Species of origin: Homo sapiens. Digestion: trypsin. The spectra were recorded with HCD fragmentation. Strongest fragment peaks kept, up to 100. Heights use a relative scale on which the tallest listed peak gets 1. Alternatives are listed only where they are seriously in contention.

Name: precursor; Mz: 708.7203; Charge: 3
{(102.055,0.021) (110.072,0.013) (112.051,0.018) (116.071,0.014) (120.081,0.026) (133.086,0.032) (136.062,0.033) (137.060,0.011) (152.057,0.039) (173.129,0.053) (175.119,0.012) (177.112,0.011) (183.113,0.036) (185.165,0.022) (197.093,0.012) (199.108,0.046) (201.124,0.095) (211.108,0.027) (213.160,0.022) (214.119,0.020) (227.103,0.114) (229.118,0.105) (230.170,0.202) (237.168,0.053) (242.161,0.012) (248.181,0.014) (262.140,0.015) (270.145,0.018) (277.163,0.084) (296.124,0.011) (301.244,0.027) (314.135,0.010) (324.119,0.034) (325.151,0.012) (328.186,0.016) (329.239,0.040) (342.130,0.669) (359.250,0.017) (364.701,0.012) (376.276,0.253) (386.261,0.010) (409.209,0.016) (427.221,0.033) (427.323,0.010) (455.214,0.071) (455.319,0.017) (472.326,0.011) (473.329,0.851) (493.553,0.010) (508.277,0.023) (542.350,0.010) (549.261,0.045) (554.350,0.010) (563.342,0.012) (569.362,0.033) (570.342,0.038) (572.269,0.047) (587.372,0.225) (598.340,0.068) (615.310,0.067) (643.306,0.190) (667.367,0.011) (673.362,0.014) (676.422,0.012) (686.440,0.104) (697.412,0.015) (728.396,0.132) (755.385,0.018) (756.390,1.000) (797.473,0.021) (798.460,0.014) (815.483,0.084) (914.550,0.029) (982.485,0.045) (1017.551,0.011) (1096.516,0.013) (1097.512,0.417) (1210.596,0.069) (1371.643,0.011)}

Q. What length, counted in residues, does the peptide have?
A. The peptide has 14 residues.

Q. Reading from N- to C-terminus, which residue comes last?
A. The residue is lysine (K).

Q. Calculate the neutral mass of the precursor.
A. Neutral mass = 3 × (m/z − 1.00728) = 2123.139 Da.

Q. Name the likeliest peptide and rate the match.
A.
- [+229.1629]-VY[+79.9663]ALPEDLVEVNPK[+229.1629] (confidence 99%)

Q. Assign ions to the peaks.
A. {"b4": 756.390, "y2": 473.329, "PED internal": 342.130, "b7": 1097.512, "y1": 376.276, "y3": 587.372, "intact tag": 230.170, "b3": 643.306, "a4": 728.396, "PE internal": 227.103, "DL internal": 229.118, "y4": 686.440, "DL-CO internal": 201.124, "y5": 815.483, "LPED internal": 455.214, "b8": 1210.596, "a3": 615.310, "y2^2": 237.168, "b2": 572.269, "PE-CO internal": 199.108, "b6": 982.485, "b1": 329.239, "y3-NH3": 570.342, "PED-H2O internal": 324.119, "y3-H2O": 569.362, "y6": 914.550, "a1": 301.244, "LV internal": 213.160, "LV-CO internal": 185.165, "y5-H2O": 797.473, "imm(E)": 102.055, "VN internal": 214.119, "y1-NH3": 359.250, "y2-H2O": 455.319, "DLV internal": 328.186, "y5-NH3": 798.460}

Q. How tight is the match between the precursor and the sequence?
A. The error is +3.3 ppm, given a calculated m/z of 708.7180.

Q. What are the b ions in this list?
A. b1, b2, b3, b4, b6, b7 and b8.